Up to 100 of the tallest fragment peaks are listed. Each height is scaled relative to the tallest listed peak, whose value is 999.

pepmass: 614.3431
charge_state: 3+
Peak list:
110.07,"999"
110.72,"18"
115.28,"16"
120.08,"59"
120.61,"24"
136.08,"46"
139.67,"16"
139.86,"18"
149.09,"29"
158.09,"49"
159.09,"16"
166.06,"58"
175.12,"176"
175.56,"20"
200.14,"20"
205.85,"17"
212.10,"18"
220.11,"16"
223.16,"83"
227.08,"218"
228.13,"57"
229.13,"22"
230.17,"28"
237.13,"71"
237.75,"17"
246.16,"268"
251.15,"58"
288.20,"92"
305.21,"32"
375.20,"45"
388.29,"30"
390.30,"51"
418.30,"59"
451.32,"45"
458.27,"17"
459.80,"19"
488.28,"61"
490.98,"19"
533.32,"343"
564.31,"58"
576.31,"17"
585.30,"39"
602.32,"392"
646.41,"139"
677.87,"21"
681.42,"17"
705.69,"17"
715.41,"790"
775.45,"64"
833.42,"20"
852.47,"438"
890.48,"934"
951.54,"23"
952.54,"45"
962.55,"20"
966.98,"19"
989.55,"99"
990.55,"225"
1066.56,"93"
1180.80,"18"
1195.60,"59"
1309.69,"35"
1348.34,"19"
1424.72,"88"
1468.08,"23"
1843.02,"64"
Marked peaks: y1 +R (175.12), y2 +A (246.16), y3 +E (375.20), y4 +I (488.28), y5 +N (602.32), y6 +L (715.41), y7 +H (852.47), y8 +V (951.54), y9 +D (1066.56), y10 +E (1195.60), b1 +(tmtpro)-L (418.30), b2 +D (533.32), b3 +L (646.41), b4 +E (775.45), b5 +D (890.48), b6 +V (989.55), y1-17 (158.09), y2-17 (229.13), y5-17 (585.30), a1 (390.30), internal-LN-28 (200.14), internal-HL-28 (223.16), internal-LN (228.13), internal-VH (237.13), internal-HL (251.15), immonium H (110.07), tag ion (305.21)
Sequence: (tmtpro)-LDLEDVHLNIEAR
Certainty: secure
Modified residues: a TMTpro tag on the N-terminus
Precursor mass error: +3.2 ppm
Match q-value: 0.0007
Stretches of unproven order: none

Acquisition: Proteins were cut into peptides with trypsin. Run on Orbitrap Exploris 480. The software merged each recognised isotope cluster into one peak at charge 1.